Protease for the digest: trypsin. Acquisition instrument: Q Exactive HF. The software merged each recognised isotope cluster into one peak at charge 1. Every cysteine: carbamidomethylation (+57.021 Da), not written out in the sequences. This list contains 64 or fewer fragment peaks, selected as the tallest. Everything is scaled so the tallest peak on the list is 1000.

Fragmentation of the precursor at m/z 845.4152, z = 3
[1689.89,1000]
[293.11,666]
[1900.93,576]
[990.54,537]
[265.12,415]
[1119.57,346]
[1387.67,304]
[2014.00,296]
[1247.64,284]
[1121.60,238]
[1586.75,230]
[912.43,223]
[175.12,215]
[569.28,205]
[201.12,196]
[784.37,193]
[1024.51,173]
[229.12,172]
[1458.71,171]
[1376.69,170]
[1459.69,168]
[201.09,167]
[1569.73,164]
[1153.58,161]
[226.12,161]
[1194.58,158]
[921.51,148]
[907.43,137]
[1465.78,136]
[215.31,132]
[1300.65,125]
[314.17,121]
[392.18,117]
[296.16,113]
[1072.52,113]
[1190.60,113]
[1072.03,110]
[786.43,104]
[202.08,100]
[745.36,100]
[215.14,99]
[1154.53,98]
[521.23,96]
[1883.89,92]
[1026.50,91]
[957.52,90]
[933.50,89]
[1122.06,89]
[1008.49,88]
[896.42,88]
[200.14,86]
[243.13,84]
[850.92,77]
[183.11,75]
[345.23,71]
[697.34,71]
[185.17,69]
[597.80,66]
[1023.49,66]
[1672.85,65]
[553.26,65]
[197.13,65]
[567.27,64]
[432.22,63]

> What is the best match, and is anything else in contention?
{"YEVEISNLQASFQLQSQHQER": 0.99}

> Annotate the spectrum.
[(175.12, "y_1 +R"), (432.22, "y_3 +QE"), (569.28, "y_4 +H"), (697.34, "y_5 +Q"), (784.37, "y_6 +S"), (912.43, "y_7 +Q"), (1153.58, "y_9 +QL"), (1300.65, "y_10 +F"), (1387.67, "y_11 +S"), (1458.71, "y_12 +A"), (1586.75, "y_13 +Q"), (907.43, "y_15^2+ +NL"), (1900.93, "y_16 +S"), (2014.00, "y_17 +I"), (1072.03, "y_18^2+ +E"), (293.11, "b_2 +YE"), (392.18, "b_3 +V"), (521.23, "b_4 +E"), (1008.49, "y_8-NH3"), (1569.73, "y_13-NH3"), (1883.89, "y_16-NH3"), (265.12, "a_2"), (183.11, "internal IS-H2O"), (201.12, "internal IS"), (202.08, "internal SN"), (215.14, "internal EI-CO"), (229.12, "internal EV"), (243.13, "internal EI")]

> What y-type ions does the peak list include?
y1, y3, y4, y5, y6, y7, y9, y10, y11, y12, y13, y15, y16, y17 and y18.